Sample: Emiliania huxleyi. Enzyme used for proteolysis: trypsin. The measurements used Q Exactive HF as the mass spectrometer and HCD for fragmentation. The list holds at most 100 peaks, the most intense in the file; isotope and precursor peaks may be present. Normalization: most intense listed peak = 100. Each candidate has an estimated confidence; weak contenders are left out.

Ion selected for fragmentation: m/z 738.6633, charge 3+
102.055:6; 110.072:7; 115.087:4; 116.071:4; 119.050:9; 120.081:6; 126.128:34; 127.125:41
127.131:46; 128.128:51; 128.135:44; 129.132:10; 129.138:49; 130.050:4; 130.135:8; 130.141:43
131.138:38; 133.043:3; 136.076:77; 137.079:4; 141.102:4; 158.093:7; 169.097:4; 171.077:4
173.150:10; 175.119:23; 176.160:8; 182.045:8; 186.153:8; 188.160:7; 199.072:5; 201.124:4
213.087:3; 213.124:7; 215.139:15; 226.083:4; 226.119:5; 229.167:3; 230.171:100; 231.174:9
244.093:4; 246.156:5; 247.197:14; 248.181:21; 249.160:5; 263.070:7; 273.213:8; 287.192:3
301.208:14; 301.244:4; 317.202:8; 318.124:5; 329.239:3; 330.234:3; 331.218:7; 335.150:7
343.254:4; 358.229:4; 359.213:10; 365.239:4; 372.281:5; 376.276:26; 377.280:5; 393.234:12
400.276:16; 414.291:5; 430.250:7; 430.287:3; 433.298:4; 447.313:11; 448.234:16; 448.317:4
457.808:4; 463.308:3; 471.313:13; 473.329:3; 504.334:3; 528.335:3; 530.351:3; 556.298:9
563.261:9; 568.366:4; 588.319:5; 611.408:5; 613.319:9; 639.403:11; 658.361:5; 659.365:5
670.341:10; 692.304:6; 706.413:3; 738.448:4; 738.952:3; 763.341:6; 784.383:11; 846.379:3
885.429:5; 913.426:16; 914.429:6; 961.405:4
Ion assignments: y1 +R (175.12), y2 +C[Carbamidomethyl] (335.15), y3 +L (448.23), y4 +D (563.26), y5 +E (692.30), y6 +A (763.34), b1 +[TMT6plex]-Y (393.23), b2 +Y (556.30), b3 +G (613.32), b4 +G (670.34), b5 +N (784.38), b6 +E (913.43), y1-NH3 (158.09), y2-NH3 (318.12), y7-CH4SO (846.38), y8-CH4SO (961.41), a1 (365.24), a6 (885.43), immonium E (102.06), immonium C(cam) (133.04), immonium Y (136.08), cleaved tag (230.17), tag reporter (126.13), tag reporter (127.13), tag reporter (127.13), tag reporter (128.13), tag reporter (128.14), tag reporter (129.13), tag reporter (129.14), tag reporter (130.14), tag reporter (130.14), tag reporter (131.14), immonium Y iso1 (137.08), cleaved tag iso1 (231.17), b6 iso1 (914.43)
Putative peptide: [TMT6plex]-YYGGNEYIDM[Oxidation]AEDLC[Carbamidomethyl]R
Estimated probability: 99%
Mods: a TMT 6/10/11-plex tag on the N-terminus, oxidation on M10 and carbamidomethylation on C15
Elemental formula: C92[13C]4H141N22[15N]O33S2
Precursor error: +3.3 ppm
Share of listed intensity explained: 64%
Backbone bonds with an ion: 12 of 15
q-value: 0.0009
Measured neutral mass: 2212.968 Da